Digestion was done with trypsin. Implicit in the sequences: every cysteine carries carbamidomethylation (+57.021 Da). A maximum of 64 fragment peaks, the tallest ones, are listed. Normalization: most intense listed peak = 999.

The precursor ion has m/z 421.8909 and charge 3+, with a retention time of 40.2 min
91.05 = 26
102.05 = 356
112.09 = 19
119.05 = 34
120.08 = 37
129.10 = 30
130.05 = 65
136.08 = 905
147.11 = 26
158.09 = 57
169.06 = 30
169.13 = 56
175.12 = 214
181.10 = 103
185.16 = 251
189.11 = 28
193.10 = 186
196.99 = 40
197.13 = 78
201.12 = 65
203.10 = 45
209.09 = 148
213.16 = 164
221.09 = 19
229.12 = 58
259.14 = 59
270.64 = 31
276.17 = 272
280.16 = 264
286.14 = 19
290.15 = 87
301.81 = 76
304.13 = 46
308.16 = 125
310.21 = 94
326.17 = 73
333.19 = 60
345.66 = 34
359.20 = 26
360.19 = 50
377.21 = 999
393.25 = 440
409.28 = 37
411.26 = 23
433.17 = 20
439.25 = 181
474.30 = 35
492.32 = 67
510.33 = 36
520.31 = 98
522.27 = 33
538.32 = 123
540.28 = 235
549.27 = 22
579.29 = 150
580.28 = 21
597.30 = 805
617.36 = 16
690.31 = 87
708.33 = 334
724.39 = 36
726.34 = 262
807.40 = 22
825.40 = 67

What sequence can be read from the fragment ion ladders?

At charge 3+, a precursor m/z of 421.8909 gives a neutral mass of 1262.651 Da.

For the y series, read from the C-terminus and start from water plus a proton (19.018):
y1 175.12: +156.10 = R
y2 276.17: +101.05 = T
y3 377.21: +101.04 = T
y4 540.28: +163.07 = Y
y5 597.30: +57.02 = G
y6 726.34: +129.04 = E
y7 825.40: +99.06 = V
Step from the final y ion to the whole peptide (MH+): 438.26 = a gap, not read here

For the b series, read from the N-terminus and start from a proton (1.007):
b 326.17: +325.16 = a gap, not read here
b 439.25: +113.08 = L/I
b 538.32: +99.07 = V
b 724.39: +186.07 = a gap that could be W, or A + D, or E + G

What the steps support is [325.16 Da]LVEGYTTR; they leave the rest open. L = Leu or Ile.

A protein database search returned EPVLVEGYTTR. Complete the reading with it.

325.16 Da is EPV, whose residues add up to 325.164.
Whole peptide: calculated 1262.651 Da, measured 1262.651.

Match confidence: very high, 99%
Peak assignments: y3 377.21; immonium Y 136.08; y5 597.30; a1 102.05; y6-H2O 708.33; y2 276.17; y6 726.34; internal VL-CO 185.16; y4 540.28; y1 175.12; internal GY-CO 193.10; b4 439.25; internal VL 213.16; y5-H2O 579.29; b2-H2O 209.09; b3-H2O 308.16; b5 538.32; b5-H2O 520.31; internal PVL 310.21; y5-H2O²⁺ 290.15; internal PV 197.13; b3 326.17; y7 825.40; internal VE-CO 201.12; y2-NH3 259.14; internal VE 229.12; y1-NH3 158.09; internal PV-CO 169.13; y3-NH3 360.19; internal TT 203.10; internal PVLV 409.28; a5 510.33; b7 724.39; y4-H2O 522.27; y4²⁺ 270.64; y3²⁺ 189.11; y3-H2O 359.20; a4 411.26; y7-H2O 807.40; y5-NH3 580.28; internal VEG 286.14; immonium R-NH3 112.09; internal GY 221.09